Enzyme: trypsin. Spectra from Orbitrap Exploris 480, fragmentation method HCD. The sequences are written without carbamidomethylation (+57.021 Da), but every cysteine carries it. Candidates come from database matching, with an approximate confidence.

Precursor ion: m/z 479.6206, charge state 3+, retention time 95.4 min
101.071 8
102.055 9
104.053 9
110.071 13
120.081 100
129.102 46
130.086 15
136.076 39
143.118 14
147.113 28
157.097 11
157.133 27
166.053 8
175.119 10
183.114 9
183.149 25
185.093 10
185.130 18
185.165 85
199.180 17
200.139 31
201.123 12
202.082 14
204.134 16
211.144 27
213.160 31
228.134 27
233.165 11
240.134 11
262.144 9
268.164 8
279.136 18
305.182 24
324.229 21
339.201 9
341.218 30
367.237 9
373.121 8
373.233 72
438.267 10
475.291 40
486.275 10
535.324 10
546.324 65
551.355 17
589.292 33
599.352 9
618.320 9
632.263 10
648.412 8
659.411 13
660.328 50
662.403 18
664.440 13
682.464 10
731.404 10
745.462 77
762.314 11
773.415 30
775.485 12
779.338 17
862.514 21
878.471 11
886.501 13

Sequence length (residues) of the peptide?
14 residues in total.

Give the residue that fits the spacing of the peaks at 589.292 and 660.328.
Gap 71.036: alanine (A), residue mass 71.037.

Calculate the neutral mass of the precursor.
Mass (neutral) 1435.840 Da, computed as (m/z − 1.00728) × 3.

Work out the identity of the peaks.
- y7, 660.328
- y1-H2O, 129.102
- y6, 589.292
- a2, 200.139
- b3, 341.218
- y8, 773.415
- y1, 147.113
- b2, 228.134
- internal-LLP, 324.229
- b5, 551.355
- y1-NH3, 130.086
- b6, 664.440
- y9, 886.501
- b4, 438.267

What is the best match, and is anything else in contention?
  NLLPLIIANGGVDK	99%
Looks chimeric with: ENM[Oxidation]LAGFIAGITGK/3 at m/z 479.92, with y2 204.134, y3 305.182, y6 546.324, y7 659.411, b7 779.338